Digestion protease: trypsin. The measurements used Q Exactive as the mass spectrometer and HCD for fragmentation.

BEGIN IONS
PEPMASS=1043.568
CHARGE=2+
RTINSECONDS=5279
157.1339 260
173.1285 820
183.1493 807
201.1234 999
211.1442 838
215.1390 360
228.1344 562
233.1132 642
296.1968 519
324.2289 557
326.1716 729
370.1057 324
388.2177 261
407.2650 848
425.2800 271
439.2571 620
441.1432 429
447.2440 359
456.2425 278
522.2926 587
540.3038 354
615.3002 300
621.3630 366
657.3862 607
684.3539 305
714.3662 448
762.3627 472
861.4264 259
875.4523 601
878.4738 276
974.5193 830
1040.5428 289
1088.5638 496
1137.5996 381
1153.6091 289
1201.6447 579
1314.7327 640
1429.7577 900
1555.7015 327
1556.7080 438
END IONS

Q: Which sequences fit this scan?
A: IFKDEELVNLIDPILTVD, probability 0.99

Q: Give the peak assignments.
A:
233.11: y2
324.23: internal PIL
326.17: internal IDP
439.26: internal LIDP
447.24: y4
456.24: internal ELVN
657.39: y6
762.36: b6
875.45: b7
974.52: b8
1088.56: b9
1201.64: b10
1314.73: b11
1429.76: b12

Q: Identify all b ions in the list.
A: b6, b7, b8, b9, b10, b11 and b12.

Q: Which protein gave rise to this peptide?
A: EF-hand domain-containing protein (PSYICH_LOCUS2094, A0A9P0CIP6), residues 204 to 221.

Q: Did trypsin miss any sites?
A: Cleavage did not occur after K3; the total is 1.

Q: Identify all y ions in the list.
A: y2, y4 and y6.